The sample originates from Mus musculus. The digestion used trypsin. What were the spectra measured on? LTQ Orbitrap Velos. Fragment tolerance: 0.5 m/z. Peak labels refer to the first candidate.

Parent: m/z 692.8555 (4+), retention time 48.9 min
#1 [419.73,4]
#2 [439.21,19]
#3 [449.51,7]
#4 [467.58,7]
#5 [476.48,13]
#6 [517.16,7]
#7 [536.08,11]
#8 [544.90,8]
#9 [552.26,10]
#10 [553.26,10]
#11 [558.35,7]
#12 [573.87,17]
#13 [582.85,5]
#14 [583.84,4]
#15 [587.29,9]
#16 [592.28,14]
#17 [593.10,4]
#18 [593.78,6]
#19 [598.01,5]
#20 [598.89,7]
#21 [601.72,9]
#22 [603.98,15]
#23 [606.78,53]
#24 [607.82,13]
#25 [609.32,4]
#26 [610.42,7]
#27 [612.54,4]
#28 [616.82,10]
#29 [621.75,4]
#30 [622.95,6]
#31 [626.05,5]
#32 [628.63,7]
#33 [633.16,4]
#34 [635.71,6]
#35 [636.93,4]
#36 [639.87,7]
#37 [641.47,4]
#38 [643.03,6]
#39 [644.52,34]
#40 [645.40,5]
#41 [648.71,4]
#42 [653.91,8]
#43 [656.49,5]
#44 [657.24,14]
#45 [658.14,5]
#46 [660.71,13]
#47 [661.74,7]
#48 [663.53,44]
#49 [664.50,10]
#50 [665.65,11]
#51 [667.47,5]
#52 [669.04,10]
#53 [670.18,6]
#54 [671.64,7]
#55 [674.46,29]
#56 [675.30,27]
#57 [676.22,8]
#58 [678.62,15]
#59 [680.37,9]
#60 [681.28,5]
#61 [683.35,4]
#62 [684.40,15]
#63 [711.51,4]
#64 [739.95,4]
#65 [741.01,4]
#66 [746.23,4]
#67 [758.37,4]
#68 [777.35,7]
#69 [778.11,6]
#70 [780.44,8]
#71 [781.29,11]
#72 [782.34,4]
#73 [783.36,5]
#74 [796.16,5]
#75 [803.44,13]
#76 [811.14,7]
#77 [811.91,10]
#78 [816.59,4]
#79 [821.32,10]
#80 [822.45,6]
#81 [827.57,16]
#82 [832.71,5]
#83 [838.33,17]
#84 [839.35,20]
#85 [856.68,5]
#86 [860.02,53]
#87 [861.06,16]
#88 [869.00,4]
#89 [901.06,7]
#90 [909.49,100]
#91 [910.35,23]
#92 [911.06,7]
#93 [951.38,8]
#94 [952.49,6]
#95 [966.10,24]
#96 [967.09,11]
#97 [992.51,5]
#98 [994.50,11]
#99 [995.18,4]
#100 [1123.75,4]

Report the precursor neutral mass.
2767.393 Da, calculated as (m/z − 1.00728) × 4.

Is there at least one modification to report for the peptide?
Yes. To report: oxidation on M1.

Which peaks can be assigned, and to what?
y3 at 439.21; y4 at 552.26; y5 at 667.47; y6 at 781.29; y7 at 838.33; b15^2 at 860.02; b17^2 at 966.10; b17^3 at 644.52; b18^2 at 994.50; b18^3 at 663.53; b4 or y8^2 at 476.48; y14^3 or b14^3 at 536.08; y16^3 or b16^3 at 606.78; b14^2 or y14^2 at 803.44; y6 iso1 at 782.34

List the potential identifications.
M[Oxidation]SLKSPEYPDGRDIIVIGNDITYR
Match confidence: very strong

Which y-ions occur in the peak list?
y3, y4, y5, y6 and y7.

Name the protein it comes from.
Acetyl-CoA carboxylase 1 (Acaca, Q5SWU9), residues 1663 to 1686.

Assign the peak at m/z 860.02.
m/z 860.02 represents b15^2, namely the first 15 residues (MSLKSPEYPDGRDII), charge 2+.